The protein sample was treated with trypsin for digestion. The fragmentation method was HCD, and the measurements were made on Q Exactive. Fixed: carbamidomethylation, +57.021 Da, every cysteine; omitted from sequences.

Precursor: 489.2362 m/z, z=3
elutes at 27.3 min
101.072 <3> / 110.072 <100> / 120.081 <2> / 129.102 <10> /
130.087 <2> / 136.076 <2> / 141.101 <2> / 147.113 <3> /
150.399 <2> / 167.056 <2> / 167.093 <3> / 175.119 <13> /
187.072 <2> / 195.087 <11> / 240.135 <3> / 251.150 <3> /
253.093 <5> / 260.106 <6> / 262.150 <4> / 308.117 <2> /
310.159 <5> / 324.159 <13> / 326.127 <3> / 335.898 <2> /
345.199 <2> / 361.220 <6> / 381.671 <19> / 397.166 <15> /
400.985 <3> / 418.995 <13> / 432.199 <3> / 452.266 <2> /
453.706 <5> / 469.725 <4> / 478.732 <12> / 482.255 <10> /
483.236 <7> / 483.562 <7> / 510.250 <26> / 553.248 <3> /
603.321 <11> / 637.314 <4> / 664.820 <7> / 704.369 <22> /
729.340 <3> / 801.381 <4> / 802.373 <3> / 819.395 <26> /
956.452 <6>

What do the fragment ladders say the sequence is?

A precursor at m/z 489.2362 with charge 3+ means a neutral mass of 1464.687 Da.

y series from the C-terminal end, starting value H2O + H+ (19.018):
y1 175.119: +156.101 = R
y2 262.150: +87.031 = S
y3 361.220: +99.070 = V
y5 603.321: +242.101 = a gap that fits N + Q (order open)
y6 704.369: +101.048 = T
y7 819.395: +115.026 = D
y8 956.452: +137.057 = H
Last y -> MH+ (whole peptide): 509.24 = a gap (residues unknown)

The b-ion series, read from the N-terminus, with a start of 1.007 (one proton):
b2 195.087: +194.080 = a gap that fits G + H (order open)
b3 326.127: +131.040 = M
b4 397.166: +71.039 = A
b5 510.250: +113.084 = L/I

That gives <gap 194.080>MALHDT<gap 242.101>VSR; these steps do not settle the rest. Leu and Ile weigh the same, so both are written L.

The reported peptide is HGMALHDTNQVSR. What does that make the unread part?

HG accounts for the 194.080 gap (calc. 194.080).
NQ accounts for the 242.101 gap (calc. 242.102).
The peptide's calculated mass is 1464.689 Da.

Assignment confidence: 99%
Fragment matches: [(110.072, "immonium H"), (819.395, "y7"), (510.250, "b5"), (704.369, "y6"), (381.671, "b7++"), (397.166, "b4"), (324.159, "b6++"), (175.119, "y1"), (478.732, "y8++"), (603.321, "y5"), (195.087, "b2"), (482.255, "a5"), (664.820, "y12++"), (483.236, "precursor-H2O+++"), (483.562, "precursor-NH3+++"), (260.106, "internal GMA"), (956.452, "y8"), (361.220, "y3"), (253.093, "internal HD"), (262.150, "y2"), (469.725, "y8-H2O++"), (801.381, "y7-H2O"), (802.373, "y7-NH3"), (101.072, "immonium Q"), (326.127, "b3"), (167.093, "a2"), (432.199, "b8++"), (251.150, "internal LH"), (553.248, "b10++"), (308.117, "b3-H2O")]